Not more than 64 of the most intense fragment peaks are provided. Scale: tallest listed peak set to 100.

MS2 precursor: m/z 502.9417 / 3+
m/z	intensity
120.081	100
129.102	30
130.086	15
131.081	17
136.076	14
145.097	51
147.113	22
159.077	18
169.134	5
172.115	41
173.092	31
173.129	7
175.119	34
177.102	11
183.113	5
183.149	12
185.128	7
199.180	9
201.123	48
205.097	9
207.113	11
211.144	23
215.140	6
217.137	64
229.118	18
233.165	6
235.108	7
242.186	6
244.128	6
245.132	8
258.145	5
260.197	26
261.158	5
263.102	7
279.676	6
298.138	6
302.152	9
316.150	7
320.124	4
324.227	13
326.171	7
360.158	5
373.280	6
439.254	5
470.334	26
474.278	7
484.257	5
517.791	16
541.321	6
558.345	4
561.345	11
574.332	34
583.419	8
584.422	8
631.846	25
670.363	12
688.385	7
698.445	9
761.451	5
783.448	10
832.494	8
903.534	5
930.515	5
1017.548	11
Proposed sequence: MIDISFLENLRR
Estimated confidence: 99%
PTMs: none; Calculated monoisotopic mass: 1505.8024 Da; Precursor mass error: +0.6 ppm; Bonds covered: 7 of 11; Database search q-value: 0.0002; From protein: 2-hydroxyacyl-CoA dehydratase (TDE_0388, Q73QQ5); Protein's organism: Treponema denticola; Neutral mass: 1505.803 Da; Residues whose order the peaks leave open: F6-E8, N9-R11
Peak labels: 120.081 immonium F, 217.137 a2, 574.332 y9(2+), 175.119 y1, 631.846 y10(2+), 517.791 y8(2+), 670.363 y5-17, 1017.548 y8-17, 783.448 y6-17, 245.132 b2, 688.385 y11(2+), 316.150 internal DIS, 474.278 y7(2+), 279.676 y4(2+), 298.138 internal DIS-18, 541.321 y4-17, 930.515 y7-17, 360.158 b3, 558.345 y4

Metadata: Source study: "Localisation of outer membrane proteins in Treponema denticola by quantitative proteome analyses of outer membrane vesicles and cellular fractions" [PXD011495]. Sample species: Treponema denticola ATCC 35405. Label-free proteomics of Treponema denticola outer membrane vesicles and cellular fractions to localise outer membrane proteins and lipoproteins. Whole cell samples are compared with other fractions across replicates. Conditions of this sample: strain: ATCC 35405. Enzymatic digestion was performed using trypsin. Instrument of acquisition: Q Exactive.